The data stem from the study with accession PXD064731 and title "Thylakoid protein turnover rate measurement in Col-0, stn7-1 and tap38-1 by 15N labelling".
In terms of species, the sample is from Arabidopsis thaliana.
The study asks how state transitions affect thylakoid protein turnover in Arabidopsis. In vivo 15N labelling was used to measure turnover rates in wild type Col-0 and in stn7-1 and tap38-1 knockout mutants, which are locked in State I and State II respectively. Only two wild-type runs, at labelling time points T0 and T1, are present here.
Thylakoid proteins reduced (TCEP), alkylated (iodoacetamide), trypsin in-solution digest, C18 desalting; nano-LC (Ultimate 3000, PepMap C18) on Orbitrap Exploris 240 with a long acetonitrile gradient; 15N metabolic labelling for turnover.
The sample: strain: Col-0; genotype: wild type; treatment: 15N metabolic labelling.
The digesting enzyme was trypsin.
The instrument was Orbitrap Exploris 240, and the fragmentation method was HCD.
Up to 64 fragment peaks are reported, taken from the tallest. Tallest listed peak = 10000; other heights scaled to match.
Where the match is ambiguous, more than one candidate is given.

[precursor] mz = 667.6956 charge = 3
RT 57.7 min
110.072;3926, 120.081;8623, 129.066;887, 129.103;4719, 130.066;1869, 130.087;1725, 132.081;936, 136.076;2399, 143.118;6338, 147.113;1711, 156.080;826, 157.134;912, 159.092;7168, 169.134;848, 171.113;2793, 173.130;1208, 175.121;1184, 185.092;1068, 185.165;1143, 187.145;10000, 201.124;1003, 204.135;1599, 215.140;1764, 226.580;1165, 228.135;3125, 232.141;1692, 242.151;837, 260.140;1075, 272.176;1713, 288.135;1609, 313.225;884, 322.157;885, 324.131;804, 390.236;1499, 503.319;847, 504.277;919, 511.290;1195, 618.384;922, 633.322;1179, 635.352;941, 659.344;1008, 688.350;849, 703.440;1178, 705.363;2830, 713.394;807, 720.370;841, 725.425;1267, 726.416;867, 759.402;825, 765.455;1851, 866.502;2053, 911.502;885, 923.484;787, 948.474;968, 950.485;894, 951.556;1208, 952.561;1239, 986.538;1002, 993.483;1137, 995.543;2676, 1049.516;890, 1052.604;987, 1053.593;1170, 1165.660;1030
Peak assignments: 120.08 (F immonium) | 129.10 (y(1)-H2O) | 130.09 (y(1)-NH3) | 147.11 (y(1)) | 618.38 (y(5)) | 705.36 (b(6)) | 765.46 (y(6)) | 951.56 (y(8)) | 952.56 (y(8) isotope) | 1052.60 (y(9))
Rank 1: KSVQFDPFTSVFETLKK [90%]
Modified residues: none; Elemental formula: C94H145N21O27; Explained intensity: 22%; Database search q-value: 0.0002; Precursor neutral mass: 2000.065 Da; Stretches of unproven order: K1-D6, P7-F8, S10-V11, E13-K16
Probably mixed in: GLGLEYTVISVGK, charge 2, m/z 668.38; its peaks: 171.11 (b(2)) | 204.14 (y(2)) | 228.14 (b(3)) | 390.24 (y(4)) | 503.32 (y(5)) | 703.44 (y(7)) | 866.50 (y(8)) | 995.54 (y(9)) | 1165.66 (y(11))